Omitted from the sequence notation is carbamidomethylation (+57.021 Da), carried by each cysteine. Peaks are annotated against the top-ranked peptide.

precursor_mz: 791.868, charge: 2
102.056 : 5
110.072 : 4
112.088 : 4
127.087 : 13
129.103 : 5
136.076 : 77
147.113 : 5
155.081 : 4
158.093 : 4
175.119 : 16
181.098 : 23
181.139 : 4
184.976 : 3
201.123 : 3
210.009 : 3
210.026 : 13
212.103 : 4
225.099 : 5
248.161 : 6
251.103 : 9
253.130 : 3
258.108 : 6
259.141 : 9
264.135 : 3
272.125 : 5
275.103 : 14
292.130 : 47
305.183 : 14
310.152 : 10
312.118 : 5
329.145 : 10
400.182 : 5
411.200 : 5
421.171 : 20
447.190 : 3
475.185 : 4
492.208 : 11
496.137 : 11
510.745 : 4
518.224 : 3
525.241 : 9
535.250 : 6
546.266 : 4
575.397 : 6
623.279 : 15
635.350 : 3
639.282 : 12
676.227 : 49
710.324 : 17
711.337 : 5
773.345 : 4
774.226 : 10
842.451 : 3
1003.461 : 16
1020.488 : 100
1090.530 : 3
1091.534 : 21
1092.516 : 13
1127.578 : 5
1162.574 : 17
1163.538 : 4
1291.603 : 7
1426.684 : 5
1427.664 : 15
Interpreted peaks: 253.130 = y(2); 310.152 = y(3); 411.200 = y(4); 525.241 = y(5); 639.282 = y(6); 710.324 = y(7); 1020.488 = y(10); 510.745 = y(10)^2+; 1091.534 = y(11); 546.266 = y(11)^2+; 1162.574 = y(12); 1291.603 = y(13); 292.130 = b(2); 421.171 = b(3); 492.208 = b(4); 1427.664 = b(14); 1003.461 = y(10)-NH3; 275.103 = b(2)-NH3; 475.185 = b(4)-NH3; 264.135 = a(2); 127.087 = int(GP-CO); 155.081 = int(GP); 212.103 = int(PN); 258.108 = int(QE); 272.125 = int(EAA); 329.145 = int(QEA); 400.182 = int(QEAA); 102.056 = imm. E; 110.072 = imm. H; 136.076 = imm. Y
Putative peptide: YQEAAPNVANNTGPH (confidence 99%)
PTMs: none
Molecular formula: C67H99N21O24
Backbone bonds with an ion: 11 of 14
From protein: Catenin delta-1 (CTNND1, O60716)
Species: Homo sapiens
Precursor neutral mass: 1581.721 Da

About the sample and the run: Species of origin: Homo sapiens. Sample details: material: cultured cells; method: SILAC triplex (light, medium, heavy), Q Exactive HCD DDA; mixed cell types: embryonic stem cells, embryonic stem cell-derived MSC, bone marrow-derived MSC; extract: cytosolic protein fraction; fraction: 4. The technique used to fragment the peptides was HCD.